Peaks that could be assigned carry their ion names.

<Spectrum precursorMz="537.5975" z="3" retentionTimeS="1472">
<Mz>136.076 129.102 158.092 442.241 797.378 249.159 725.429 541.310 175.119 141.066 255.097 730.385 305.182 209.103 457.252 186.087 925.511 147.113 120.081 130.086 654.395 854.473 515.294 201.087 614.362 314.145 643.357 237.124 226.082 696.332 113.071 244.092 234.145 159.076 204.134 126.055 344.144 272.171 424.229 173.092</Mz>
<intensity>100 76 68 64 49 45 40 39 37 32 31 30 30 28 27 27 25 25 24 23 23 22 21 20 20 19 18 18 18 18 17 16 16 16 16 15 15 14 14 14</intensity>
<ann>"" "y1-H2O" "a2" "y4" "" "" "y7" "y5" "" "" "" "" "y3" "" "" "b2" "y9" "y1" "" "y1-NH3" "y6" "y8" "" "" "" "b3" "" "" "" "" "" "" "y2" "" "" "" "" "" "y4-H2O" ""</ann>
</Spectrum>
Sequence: NAQNEEAEALVHASK - firm
Mods: none
Chemical formula: C66H107N21O26
Calculated monoisotopic mass: 1609.7696 Da
Protein match: ABC transporter (PHATRDRAFT_44398, B7FTY8)
Order taken from the database: N1-A2, N4-E6

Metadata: The sample originates from Phaeodactylum tricornutum. Sample details: material: cells. The enzyme used for digestion was trypsin. Measurements were performed with Q Exactive Plus as the instrument.